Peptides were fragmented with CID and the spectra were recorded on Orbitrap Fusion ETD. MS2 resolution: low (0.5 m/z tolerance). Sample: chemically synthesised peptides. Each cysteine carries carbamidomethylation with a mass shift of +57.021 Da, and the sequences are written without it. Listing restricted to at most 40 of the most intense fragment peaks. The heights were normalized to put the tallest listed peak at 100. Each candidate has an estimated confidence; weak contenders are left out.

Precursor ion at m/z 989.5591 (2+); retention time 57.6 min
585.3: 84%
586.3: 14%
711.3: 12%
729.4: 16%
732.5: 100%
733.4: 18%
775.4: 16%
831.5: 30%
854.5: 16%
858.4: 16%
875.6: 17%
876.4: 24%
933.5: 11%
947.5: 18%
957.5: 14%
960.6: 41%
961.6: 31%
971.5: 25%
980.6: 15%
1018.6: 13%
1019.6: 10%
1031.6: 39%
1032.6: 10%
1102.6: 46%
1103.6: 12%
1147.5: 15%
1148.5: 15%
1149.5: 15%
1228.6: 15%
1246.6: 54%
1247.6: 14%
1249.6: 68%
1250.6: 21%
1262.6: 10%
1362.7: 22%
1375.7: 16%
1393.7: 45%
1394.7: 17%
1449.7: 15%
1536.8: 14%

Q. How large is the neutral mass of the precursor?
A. By the relation M = (m/z − 1.00728) × 2, M is 1977.104 Da.

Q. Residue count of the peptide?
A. Residues: 19.

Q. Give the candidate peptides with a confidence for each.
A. {"AVSALSSLFAAEVFPTVIR": "99%"}

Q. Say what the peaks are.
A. y5 (585.3), y6 +F (732.5), y7 +V (831.5), y8 +E (960.6), y9 +A (1031.6), y10 +A (1102.6), y11 +F (1249.6), y12 +L (1362.7), y13 +S (1449.7), y14 +S (1536.8), b8 (729.4), b9 +F (876.4), b10 +A (947.5), b11 +A (1018.6), b12 +E (1147.5), b13 +V (1246.6), b14 +F (1393.7), b8-H2O (711.3), b9-H2O (858.4), b13-H2O (1228.6), b14-H2O (1375.7), precursor-H2O 2+ (980.6), y5 13C (586.3), y6 13C (733.4), y8 13C (961.6), b11 13C (1019.6), y9 13C (1032.6), y10 13C (1103.6), b13 13C (1247.6), y11 13C (1250.6), b14 13C (1394.7)

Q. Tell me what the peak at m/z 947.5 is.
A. The ion observed at m/z 947.5 is b10. It represents the first 10 residues (AVSALSSLFA), charge 1+.

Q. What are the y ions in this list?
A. y5, y6, y7, y8, y9, y10, y11, y12, y13 and y14.

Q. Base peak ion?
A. That's y6 at m/z 732.5, in other words the last 6 residues (FPTVIR), charge 1+.

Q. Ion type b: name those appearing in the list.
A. b8, b9, b10, b11, b12, b13 and b14.